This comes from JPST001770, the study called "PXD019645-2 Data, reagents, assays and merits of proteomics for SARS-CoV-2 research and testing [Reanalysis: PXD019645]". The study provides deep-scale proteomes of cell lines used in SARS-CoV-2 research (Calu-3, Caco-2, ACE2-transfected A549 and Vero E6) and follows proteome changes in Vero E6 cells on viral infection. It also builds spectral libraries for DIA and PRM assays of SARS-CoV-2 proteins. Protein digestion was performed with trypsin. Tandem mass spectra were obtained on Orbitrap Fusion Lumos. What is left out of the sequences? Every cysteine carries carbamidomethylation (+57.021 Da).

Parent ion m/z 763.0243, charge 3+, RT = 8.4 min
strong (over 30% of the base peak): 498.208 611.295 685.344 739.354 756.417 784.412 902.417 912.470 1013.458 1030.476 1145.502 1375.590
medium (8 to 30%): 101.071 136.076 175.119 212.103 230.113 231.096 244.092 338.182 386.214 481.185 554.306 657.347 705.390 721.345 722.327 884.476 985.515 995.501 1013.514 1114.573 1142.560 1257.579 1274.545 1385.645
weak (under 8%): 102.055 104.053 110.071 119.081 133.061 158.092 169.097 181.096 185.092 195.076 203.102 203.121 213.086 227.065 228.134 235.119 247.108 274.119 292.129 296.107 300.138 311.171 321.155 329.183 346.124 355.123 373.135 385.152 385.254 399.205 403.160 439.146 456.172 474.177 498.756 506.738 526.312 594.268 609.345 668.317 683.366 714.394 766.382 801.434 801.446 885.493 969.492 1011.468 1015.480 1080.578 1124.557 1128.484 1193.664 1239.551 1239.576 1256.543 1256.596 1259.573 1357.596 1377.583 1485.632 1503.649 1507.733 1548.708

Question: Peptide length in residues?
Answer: The peptide is 18 residues long.

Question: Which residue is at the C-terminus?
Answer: The residue is arginine (R).

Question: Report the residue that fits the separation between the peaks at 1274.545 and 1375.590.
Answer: For a gap of 101.045, the match is threonine (T), with residue mass 101.048.

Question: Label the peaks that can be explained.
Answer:
- 101.071: immonium Q
- 102.055: immonium E
- 104.053: immonium M
- 136.076: immonium Y
- 158.092: y1-NH3
- 169.097: int PA
- 175.119: y1
- 203.102: int TE-CO
- 212.103: b2-H2O
- 213.086: b2-NH3
- 228.134: int VQ
- 230.113: b2
- 231.096: int TE
- 244.092: int DQ
- 274.119: int LC
- 292.129: int QY
- 300.138: int PAM
- 311.171: int VQT-H2O
- 321.155: y2-NH3
- 329.183: int VQT
- 338.182: y2
- 346.124: int TED
- 355.123: int EDQ-H2O
- 373.135: int EDQ
- 386.214: b3
- 399.205: int PAMV
- 481.185: y3-NH3
- 498.208: y3
- 526.312: a5
- 554.306: b5
- 594.268: y4-NH3
- 611.295: y4
- 657.347: a6
- 668.317: b6-NH3
- 685.344: b6
- 722.327: y5-NH3
- 739.354: y5
- 756.417: a7
- 784.412: b7
- 884.476: a8
- 902.417: y6
- 912.470: b8
- 995.501: b9-H2O
- 1013.514: b9
- 1030.476: y7
- 1124.557: b10-H2O
- 1128.484: y8-NH3
- 1142.560: b10
- 1145.502: y8
- 1239.576: b11-H2O
- 1256.543: y9-H2O
- 1257.579: b11
- 1274.545: y9
- 1375.590: y10
- 1385.645: b12
- 1485.632: y11-H2O
- 1503.649: y11
- 1548.708: b13

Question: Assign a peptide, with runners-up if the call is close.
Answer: TQRPAMVQTEDQYQLCYR
Match confidence: 99%